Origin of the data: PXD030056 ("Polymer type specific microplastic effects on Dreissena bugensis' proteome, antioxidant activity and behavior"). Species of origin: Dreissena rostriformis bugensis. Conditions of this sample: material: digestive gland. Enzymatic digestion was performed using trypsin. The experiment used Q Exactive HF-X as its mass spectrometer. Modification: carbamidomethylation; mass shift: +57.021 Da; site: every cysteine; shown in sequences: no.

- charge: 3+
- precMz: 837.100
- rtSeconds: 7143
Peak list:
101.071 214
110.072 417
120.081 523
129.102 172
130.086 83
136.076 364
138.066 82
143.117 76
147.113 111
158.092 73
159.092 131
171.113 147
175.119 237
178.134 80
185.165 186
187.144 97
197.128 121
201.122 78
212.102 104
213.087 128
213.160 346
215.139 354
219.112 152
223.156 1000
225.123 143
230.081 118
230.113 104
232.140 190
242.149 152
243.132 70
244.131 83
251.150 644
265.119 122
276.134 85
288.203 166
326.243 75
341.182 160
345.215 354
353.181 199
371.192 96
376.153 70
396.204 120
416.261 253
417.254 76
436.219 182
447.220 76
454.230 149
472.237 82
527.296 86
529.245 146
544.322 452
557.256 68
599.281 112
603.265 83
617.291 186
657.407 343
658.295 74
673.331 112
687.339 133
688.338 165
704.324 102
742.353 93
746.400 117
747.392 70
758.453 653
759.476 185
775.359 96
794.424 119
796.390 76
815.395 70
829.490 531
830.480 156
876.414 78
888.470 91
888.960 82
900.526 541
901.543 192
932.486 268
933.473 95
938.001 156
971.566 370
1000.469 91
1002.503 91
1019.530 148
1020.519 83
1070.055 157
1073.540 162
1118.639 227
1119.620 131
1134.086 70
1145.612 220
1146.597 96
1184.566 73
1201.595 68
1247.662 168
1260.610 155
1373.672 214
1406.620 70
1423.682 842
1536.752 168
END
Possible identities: unidentified
Neutral mass: 2508.278 Da